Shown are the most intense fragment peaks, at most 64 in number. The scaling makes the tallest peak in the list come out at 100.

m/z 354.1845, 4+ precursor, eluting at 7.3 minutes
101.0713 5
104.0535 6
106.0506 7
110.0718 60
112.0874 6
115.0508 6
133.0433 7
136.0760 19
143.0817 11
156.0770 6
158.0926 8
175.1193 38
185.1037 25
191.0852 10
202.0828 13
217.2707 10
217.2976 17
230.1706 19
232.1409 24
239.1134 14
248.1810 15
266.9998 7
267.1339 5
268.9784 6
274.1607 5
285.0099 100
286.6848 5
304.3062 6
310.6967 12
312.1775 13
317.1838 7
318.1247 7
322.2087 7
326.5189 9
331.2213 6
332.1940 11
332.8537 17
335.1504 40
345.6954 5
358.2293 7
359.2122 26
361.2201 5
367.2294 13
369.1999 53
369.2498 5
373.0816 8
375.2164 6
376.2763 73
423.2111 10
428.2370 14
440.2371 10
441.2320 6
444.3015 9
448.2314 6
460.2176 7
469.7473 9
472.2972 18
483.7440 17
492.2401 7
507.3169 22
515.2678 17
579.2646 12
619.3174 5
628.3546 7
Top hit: (tmt)-RPHEC(cam)GIC(cam)R
Probability: 65%
Also possible: (tmt)-TGGNFPYLC(cam)R - 5%
The fragments do not clearly separate these candidates.
Neutral mass: 1412.709 Da
Assignments, assuming the first: 175.1193 (y1+ +R), 335.1504 (y2+ +C(cam)), 448.2314 (y3+ +I), 310.6967 (b3++ +(tmt)-RPH), 375.2164 (b4++ +E), 483.7440 (b6++ +C(cam)G), 158.0926 (y1-NH3+), 318.1247 (y2-NH3+), 110.0718 (Imm-H), 112.0874 (Imm-R-NH3), 133.0433 (Imm-C(cam)), 230.1706 (tag ion)

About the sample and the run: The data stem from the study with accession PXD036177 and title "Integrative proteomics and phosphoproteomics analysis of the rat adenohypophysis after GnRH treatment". The material is from Rattus norvegicus. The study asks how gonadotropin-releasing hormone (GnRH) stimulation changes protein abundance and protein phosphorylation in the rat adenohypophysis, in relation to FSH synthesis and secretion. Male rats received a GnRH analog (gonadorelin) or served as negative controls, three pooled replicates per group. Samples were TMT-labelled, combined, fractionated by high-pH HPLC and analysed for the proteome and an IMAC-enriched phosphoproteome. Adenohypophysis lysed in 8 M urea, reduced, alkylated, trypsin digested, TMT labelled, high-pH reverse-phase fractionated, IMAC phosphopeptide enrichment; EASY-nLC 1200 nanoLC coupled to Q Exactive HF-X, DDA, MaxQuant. Sample details: material: adenohypophysis; multiplexed conditions: negative control and GnRH (gonadorelin) treated. Peptides were generated by digestion with trypsin. These are HCD spectra.